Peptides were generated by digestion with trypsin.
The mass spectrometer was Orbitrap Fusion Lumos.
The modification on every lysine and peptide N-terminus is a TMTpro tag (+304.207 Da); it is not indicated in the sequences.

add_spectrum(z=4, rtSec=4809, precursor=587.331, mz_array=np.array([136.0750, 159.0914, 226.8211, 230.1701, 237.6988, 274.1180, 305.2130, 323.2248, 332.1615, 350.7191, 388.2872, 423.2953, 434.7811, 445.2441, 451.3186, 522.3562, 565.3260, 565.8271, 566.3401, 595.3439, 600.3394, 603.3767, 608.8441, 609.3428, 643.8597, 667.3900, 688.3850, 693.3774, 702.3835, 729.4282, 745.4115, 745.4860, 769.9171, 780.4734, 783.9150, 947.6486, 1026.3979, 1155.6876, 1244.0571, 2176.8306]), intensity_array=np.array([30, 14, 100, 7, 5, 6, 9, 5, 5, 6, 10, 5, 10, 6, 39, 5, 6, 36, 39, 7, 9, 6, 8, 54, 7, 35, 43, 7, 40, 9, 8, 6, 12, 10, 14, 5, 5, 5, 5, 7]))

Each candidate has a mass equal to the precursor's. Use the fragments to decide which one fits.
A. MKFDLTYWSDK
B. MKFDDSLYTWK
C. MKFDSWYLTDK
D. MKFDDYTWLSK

Pick C, MKFDSWYLTDK. The number of matched b and y ions is 4 for A, 3 for B, 9 for C and 3 for D.

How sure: 0.99
Annotation: b5++ 609.3428 | b6++ 702.3835 | y1+ 451.3186 | y2+ 566.3401 | b4++ 565.8271 | y3+ 667.3900 | imm. Y 136.0750 | b7++ 783.9150 | imm. W 159.0914 | b2++ 434.7811 | y4+ 780.4734 | whole tag 305.2130 | b5-H2O++ 600.3394 | b6-H2O++ 693.3774 | int(SW) 274.1180